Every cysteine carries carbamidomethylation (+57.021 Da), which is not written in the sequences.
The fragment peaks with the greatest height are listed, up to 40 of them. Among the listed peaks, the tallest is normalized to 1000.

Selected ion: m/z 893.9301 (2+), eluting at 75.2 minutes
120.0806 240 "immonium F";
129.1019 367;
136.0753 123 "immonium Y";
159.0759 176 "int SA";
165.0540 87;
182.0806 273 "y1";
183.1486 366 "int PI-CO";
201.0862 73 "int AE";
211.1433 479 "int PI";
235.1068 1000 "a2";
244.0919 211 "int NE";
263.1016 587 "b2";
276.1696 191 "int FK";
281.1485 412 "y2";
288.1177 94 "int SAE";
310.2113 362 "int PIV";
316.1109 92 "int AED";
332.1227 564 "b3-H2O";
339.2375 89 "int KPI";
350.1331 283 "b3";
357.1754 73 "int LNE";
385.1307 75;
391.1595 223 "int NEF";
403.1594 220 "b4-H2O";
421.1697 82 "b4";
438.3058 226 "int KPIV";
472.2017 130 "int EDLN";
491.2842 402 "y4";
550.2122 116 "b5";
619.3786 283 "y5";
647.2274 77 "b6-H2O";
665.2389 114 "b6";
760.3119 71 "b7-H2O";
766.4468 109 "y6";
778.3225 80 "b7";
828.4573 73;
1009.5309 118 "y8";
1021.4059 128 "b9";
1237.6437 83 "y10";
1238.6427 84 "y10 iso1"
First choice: DFSAEDLNEFKPIVY (99%)
Molecular formula: C83H119N17O27
Calculated monoisotopic mass: 1785.8461 Da
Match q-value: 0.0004
Order not fixed by the main ion series: D1-F2, N8-E9, P12-I13

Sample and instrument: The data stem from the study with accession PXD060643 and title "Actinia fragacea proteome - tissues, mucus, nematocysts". Sample organism: Actinia fragacea. Experimental condition: material: nematocysts; extract: SDT buffer protein extract, trypsin digest. Proteolysis was carried out with trypsin. Instrument = Q Exactive HF.